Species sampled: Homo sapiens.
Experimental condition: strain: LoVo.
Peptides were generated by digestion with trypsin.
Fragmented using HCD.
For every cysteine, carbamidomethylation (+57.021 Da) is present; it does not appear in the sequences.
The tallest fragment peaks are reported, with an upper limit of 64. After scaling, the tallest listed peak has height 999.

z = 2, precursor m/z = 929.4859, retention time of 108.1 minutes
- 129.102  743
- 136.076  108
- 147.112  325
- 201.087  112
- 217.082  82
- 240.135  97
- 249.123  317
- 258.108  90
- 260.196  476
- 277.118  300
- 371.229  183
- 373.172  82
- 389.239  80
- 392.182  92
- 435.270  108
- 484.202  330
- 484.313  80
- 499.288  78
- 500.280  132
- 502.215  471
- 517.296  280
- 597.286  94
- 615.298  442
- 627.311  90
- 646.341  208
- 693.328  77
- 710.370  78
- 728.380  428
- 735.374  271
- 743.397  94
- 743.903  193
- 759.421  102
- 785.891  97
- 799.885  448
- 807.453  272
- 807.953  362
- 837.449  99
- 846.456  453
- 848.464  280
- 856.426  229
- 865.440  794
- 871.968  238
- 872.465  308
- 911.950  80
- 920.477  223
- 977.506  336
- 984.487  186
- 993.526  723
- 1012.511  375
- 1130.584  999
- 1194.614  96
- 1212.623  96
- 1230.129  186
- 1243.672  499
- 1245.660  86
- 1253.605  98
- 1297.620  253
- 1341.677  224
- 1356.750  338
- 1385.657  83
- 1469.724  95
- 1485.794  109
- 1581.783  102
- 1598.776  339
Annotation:
147.11,y1
260.20,y2
389.24,y3
517.30,y4
646.34,y5
759.42,y6
846.46,y7
993.53,y8
1130.58,y9
1243.67,y10
1356.75,y11
1485.79,y12
743.40,y12++
807.45,y13++
871.97,y14++
373.17,b3
502.22,b4
615.30,b5
728.38,b6
865.44,b7
1012.51,b8
1212.62,b10
1341.68,b11
1469.72,b12
735.37,b12++
1598.78,b13
799.89,b13++
856.43,b14++
129.10,y1-H2O
371.23,y3-H2O
499.29,y4-H2O
484.20,b4-H2O
597.29,b5-H2O
710.37,b6-H2O
1194.61,b10-H2O
217.08,a2
837.45,a7
920.48,precursor-H2O++
258.11,int EQ
484.31,int KELL
807.95,y13++ 13C
872.47,y14++ 13C
Peptide: DEKELLHFSIEQEIK (secure)
Elemental formula: C83H132N20O28; Calculated mass: 1856.9520 Da; Share of listed intensity explained: 78%; Protein: Uveal autoantigen with coiled-coil domains and ankyrin repeats (UACA, Q9BZF9); Location: 1273-1287; Precursor neutral mass: 1856.957 Da